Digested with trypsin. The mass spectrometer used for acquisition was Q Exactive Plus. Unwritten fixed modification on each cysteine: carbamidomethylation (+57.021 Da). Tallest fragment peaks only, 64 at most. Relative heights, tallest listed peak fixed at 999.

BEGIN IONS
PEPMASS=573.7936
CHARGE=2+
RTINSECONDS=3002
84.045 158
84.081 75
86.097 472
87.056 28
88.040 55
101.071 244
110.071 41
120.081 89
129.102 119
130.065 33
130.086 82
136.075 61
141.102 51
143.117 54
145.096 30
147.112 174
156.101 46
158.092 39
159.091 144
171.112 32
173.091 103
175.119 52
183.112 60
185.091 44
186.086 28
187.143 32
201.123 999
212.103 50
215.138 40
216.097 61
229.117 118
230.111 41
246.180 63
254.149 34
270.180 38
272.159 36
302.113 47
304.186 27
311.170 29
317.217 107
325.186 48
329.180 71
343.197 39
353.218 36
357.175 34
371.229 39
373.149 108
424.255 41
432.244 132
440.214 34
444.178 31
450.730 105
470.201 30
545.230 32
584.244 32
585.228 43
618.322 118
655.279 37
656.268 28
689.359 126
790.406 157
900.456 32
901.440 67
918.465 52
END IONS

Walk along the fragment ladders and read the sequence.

The precursor's neutral mass is 1145.573 Da, given m/z 573.7936 and charge 2+.

For the y series, read from the C-terminus and start from water plus a proton (19.018):
y1 147.112: +128.094 = K
y2 246.180: +99.068 = V
y3 317.217: +71.037 = A
y4 432.244: +115.027 = D
y5 618.322: +186.078 = W
y6 689.359: +71.037 = A
y7 790.406: +101.047 = T
y8 918.465: +128.059 = Q
Last y ion to whole peptide (MH+): 228.11 = perhaps D + L/I, or E + V (order unknown)

b series | from N-terminus | start H+ (1.007):
b2 229.117: +228.110 = perhaps D + L/I, or E + V, or M + P (order unknown)
b3 357.175: +128.058 = Q

What the steps support is [228.110]QTAWDAVK; they leave the rest open.

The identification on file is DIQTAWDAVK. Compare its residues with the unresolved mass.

DI weighs 228.111, for the gap of 228.110.
The whole peptide comes to 1145.572 Da, against 1145.573 measured.

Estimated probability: 99%
Fragment annotation: y1 (147.112); y2 (246.180); y3 (317.217); y4 (432.244); y5 (618.322); y6 (689.359); y7 (790.406); y8 (918.465); b2 (229.117); b3 (357.175); y1-H2O (129.102); y1-NH3 (130.086); y8-H2O (900.456); y8-NH3 (901.440); y8-H2O^2 (450.730); b4-H2O (440.214); a1 (88.040); a2 (201.123); a3 (329.180); internal AV-CO (143.117); internal TA-CO (145.096); internal AV (171.112); internal TA (173.091); internal QT-H2O (212.103); internal QT (230.111); internal WD (302.113); internal IQT-H2O (325.186); internal IQT (343.197); internal AWD (373.149); Imm-Q-NH3 (84.045); Imm-K-NH3 (84.081); Imm-L/I (86.097); Imm-Q (101.071); Imm-W (159.091)